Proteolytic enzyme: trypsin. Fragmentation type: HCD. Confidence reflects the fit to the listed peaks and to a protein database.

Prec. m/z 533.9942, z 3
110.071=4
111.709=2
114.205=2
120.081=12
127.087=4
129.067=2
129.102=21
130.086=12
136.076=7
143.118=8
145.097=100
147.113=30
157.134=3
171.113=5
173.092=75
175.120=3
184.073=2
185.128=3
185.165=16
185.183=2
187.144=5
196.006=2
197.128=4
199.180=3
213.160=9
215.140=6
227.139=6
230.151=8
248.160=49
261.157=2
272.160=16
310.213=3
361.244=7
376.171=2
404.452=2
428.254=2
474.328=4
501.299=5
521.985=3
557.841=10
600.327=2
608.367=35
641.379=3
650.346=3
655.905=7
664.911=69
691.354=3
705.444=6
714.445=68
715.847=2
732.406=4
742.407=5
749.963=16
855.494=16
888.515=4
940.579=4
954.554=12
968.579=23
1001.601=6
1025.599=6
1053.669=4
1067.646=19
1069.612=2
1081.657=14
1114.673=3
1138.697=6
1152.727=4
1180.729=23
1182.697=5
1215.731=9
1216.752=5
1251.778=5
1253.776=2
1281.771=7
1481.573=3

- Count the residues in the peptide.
  It has 14 residues.

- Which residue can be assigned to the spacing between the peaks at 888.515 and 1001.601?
  A difference of 113.086 is observed; it matches leucine or isoleucine (L/I), residue mass 113.084.

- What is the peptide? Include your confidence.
  TAVLTLIREEIITK, very strong

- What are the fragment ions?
  145.097 (a(2)), 173.092 (b(2)), 664.911 (y(11)++), 714.445 (y(12)++), 248.160 (y(2)), 608.367 (y(10)++), 147.113 (y(1)), 129.102 (y(1)-H2O), 749.963 (y(13)++), 185.165 (int(VL-CO)), 272.160 (b(3)), 130.086 (y(1)-NH3), 557.841 (y(9)++), 1215.731 (y(10)), 213.160 (int(VL)), 230.151 (y(2)-H2O), 143.118 (int(AV-CO)), 655.905 (y(11)-H2O++), 361.244 (y(3)), 1001.601 (y(8)), 215.140 (int(LT)), 705.444 (y(12)-H2O++), 171.113 (int(AV)), 501.299 (y(8)++), 187.144 (int(LT-CO)), 732.406 (y(6)), 888.515 (y(7)), 474.328 (y(4)), 197.128 (int(LT-H2O)), 1114.673 (y(9))

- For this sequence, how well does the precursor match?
  The theoretical value, m/z 533.9942, yields a relative error of 0.0 ppm.

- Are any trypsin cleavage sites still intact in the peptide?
  The count is 1, after R8.

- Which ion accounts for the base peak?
  You are looking at a(2) at m/z 145.097, which corresponds to the first 2 residues (TA), charge 1+, minus CO.

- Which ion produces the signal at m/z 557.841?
  The peak at m/z 557.841 is y(9)++: the last 9 residues (LIREEIITK), charge 2+.